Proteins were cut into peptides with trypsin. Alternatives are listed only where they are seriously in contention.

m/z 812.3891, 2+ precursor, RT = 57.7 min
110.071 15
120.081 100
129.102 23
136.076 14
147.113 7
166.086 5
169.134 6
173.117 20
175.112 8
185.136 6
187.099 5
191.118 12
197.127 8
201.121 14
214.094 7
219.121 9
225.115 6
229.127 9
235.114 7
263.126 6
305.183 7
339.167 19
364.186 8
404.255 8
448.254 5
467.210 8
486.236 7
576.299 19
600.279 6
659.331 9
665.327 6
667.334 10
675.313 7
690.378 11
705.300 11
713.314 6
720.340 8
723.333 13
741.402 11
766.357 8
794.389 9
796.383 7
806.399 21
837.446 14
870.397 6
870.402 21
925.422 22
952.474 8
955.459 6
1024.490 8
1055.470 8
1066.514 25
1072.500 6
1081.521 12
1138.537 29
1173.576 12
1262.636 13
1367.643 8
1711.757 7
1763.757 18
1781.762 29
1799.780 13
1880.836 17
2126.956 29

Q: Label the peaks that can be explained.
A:
* 667.334 = y5
* 796.383 = y6
* 925.422 = y7
* 1024.490 = y8
* 1081.521 = y9
* 1138.537 = y10
* 339.167 = b3
* 486.236 = b4
* 600.279 = b6
* 197.127 = a2
* 364.186 = TVY internal
* 120.081 = immonium F
* 136.076 = immonium Y

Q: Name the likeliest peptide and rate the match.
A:
1. [Gln->pyro-Glu]-QINFGGVEETVYER | 99%
Another precursor seems to contribute: FADGFLIHSGQPVNDFIETATR [z=3] - y4 448.254, y6 690.378, y7 837.446, y8 952.474, y9 1066.514, b11 1173.576, y11 1262.636